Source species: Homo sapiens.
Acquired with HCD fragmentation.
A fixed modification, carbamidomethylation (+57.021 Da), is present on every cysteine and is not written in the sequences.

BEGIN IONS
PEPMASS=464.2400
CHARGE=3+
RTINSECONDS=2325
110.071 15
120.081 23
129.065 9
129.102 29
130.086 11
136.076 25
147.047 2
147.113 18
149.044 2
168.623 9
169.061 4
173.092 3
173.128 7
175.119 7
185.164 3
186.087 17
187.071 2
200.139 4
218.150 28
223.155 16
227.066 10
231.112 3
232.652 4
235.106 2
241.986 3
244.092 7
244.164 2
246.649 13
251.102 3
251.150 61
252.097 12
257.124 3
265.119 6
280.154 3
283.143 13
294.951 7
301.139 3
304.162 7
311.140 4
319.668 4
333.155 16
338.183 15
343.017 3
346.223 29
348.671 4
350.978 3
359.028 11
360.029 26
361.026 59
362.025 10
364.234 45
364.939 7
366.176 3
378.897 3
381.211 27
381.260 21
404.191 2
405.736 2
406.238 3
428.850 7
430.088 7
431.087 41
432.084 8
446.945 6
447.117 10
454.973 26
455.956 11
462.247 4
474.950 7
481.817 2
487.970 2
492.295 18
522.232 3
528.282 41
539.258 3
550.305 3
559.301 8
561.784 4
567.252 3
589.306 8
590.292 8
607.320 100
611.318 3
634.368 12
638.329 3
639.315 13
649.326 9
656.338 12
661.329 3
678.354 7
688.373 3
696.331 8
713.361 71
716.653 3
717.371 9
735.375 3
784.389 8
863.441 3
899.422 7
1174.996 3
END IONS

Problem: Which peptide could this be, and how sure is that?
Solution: HLIQDAGQFYAK (99%)

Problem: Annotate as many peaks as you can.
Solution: y1 147.113; y2 218.150; y3 381.211; y4 528.282; y5 656.338; y6 713.361; y7 784.389; y8 899.422; b2 251.150; b3 364.234; b4 492.295; b4(2+) 246.649; b5 607.320; b5(2+) 304.162; b6 678.354; b7 735.375; b8 863.441; y1-18 129.102; y1-17 130.086; y2-18 200.139; y5-17 639.315; y6-17 696.331; y6-17(2+) 348.671; y10-18(2+) 561.784; b3-18 346.223; b5-18 589.306; b5-17 590.292; b6-17 661.329; b7-18 717.371; a2 223.155; internal AG 129.065; internal GQ 186.087; internal DA 187.071; internal YA 235.106; internal QD 244.092; internal AGQ 257.124; internal FY-28 283.143; internal FY 311.140; internal GQF 333.155; internal AGQF 404.191; imm(H) 110.071; imm(F) 120.081; imm(Y) 136.076